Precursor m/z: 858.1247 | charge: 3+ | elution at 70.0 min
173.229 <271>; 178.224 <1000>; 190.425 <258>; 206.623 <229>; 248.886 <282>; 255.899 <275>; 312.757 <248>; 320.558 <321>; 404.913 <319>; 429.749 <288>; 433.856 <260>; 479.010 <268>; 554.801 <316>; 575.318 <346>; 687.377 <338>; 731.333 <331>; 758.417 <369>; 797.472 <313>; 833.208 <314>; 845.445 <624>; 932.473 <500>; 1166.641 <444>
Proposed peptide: VPTIVTSVPNSAFVDISSAVAENVR [high]
PTMs: none; Elemental formula: C113H186N30O38; Mass error: -0.8 ppm; Explained intensity: 33%; Backbone bonds with an ion: 6 of 24; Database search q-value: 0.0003; Source protein: 2,4-dienoyl-coA reductase (MSMEG_5124, A0R2I2); Position in protein: 257-281; Species: Mycolicibacterium smegmatis; Measured neutral mass: 2571.352 Da; Order not fixed by the main ion series: V1-V8, P9-A12, F13-I16, V20-R25
Peak identities: 687.377 is y6, 758.417 is y7, 797.472 is b8, 845.445 is y8, 932.473 is y9, 1166.641 is b12

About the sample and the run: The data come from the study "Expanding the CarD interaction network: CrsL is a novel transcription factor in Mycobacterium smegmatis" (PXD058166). Organism of origin: Mycolicibacterium smegmatis. Peptides were generated by digestion with trypsin. Acquisition: HCD on Orbitrap Fusion Lumos.